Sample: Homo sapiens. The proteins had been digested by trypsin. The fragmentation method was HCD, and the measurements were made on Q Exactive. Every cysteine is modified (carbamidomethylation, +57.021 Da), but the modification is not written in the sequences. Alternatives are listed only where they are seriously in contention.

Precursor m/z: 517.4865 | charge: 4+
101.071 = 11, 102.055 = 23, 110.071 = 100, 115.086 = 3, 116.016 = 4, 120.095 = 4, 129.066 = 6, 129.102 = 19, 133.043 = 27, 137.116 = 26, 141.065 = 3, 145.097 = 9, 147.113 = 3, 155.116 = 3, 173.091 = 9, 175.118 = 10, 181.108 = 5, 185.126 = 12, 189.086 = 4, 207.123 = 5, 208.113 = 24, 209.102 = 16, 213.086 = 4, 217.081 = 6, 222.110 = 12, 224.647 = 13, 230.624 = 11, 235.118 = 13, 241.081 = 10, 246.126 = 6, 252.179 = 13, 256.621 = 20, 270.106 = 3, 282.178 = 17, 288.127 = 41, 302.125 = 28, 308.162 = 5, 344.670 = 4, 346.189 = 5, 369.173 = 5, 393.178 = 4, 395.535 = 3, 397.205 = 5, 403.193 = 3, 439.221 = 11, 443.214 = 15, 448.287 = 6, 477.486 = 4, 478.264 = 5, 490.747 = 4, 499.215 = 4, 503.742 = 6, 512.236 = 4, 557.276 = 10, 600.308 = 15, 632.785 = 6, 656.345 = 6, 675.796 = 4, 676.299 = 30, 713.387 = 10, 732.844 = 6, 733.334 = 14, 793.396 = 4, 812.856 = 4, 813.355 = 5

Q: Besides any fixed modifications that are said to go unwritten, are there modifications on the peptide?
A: Yes. Reportable: a heavy SILAC label on R15 and a heavy SILAC label on R17.

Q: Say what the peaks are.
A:
110.071,imm. H
676.299,y11++
302.125,b5++
133.043,imm. C(cam)
102.055,imm. E
282.178,y2
209.102,b2
443.214,b4
224.647,y3++
235.118,int(PH)
222.110,b4++
185.126,y1
439.221,y7++
101.071,imm. Q
448.287,y3
217.081,int(SE)
632.785,y10++
503.742,y8++
732.844,y12++
181.108,a2
813.355,y13++ isotope
207.123,int(PH-CO)
346.189,y5++
812.856,y13++
393.178,b7-H2O++
189.086,int(SE-CO)

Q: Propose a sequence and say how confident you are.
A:
#1 HAPHCLSEEEGEQDR[+10.0083]PR[+10.0083]	0.99

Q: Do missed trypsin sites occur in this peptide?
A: There are none.